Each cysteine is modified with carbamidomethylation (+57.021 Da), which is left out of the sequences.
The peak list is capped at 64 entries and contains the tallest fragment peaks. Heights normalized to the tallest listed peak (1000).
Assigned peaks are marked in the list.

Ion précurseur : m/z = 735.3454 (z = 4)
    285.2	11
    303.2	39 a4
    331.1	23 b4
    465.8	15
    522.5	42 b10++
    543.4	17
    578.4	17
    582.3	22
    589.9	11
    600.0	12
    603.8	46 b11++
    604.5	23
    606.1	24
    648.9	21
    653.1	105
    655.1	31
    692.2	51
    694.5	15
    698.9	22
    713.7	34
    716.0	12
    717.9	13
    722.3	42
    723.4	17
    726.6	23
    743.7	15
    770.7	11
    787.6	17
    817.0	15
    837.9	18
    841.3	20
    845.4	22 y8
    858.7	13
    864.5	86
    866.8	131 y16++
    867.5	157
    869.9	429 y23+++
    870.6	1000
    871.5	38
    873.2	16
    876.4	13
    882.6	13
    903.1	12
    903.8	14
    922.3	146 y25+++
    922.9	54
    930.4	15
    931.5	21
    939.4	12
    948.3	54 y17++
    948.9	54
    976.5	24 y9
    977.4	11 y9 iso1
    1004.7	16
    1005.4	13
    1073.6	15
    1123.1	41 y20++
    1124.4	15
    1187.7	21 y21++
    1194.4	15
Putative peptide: SSGVPHEVHIYPGCSHAFMNTSPEAVK (very strong)
Modified residues: only the fixed ones; Chemical formula: C128H192N36O40S2; Calculated monoisotopic mass: 2937.3538 Da; Error: -0.4 ppm; Intensity explained: 32%; Measured neutral mass: 2937.352 Da; Stretches of unproven order: G3-V4, P5-H6, V8-I10, P12-F18, N20-K27

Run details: Biological source: Oryza sativa. The sample: material: undifferentiated cultured cells; extract: tryptic digest; fraction: IEF fraction 4. The peptides come from proteins digested with trypsin. Which instrument? LTQ Orbitrap. Fragments were measured at unit resolution, so match them within 0.5 m/z.